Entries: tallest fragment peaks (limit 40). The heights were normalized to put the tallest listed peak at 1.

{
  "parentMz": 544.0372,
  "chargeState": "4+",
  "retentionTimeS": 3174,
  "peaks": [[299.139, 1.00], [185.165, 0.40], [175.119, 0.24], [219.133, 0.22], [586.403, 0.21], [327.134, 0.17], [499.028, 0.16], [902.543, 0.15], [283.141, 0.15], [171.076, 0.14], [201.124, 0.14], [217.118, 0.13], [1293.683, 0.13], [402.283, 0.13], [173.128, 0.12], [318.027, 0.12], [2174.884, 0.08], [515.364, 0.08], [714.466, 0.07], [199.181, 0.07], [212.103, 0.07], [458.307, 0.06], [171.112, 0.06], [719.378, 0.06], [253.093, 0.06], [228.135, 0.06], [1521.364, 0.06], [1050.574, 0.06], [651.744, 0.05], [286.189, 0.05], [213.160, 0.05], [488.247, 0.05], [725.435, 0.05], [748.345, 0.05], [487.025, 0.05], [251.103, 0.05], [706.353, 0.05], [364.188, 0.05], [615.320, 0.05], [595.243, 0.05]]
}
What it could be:
#1 IVSTADVGHDEFSTQALVRK, 0.90
Formula: C94H153N27O32
Calculated monoisotopic mass: 2172.1175 Da
Precursor error: +1.0 ppm
Cleavages seen: 7 of 19
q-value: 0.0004
Residues whose order the peaks leave open: I1-V2, S3-H9, D10-F12, S13-T14, V18-K20
Explained peaks:
185.165 → a2
213.160 → b2
286.189 → y2-NH3
402.283 → y3
515.364 → y4
586.403 → y5
714.466 → y6
902.543 → y8
1293.683 → y11

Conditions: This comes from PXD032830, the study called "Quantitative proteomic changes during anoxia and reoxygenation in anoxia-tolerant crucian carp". Tissue lysis, acetone precipitation, reduction and alkylation, trypsin digestion, ZipTip C18 cleanup; nano-LC on a 50 cm PepMap C18 column with a Q Exactive, data-dependent top-10 HCD, label-free quantification. Conditions of this sample: organism: Carassius carassius. Proteolysis was carried out with trypsin. MS/MS acquired on Q Exactive.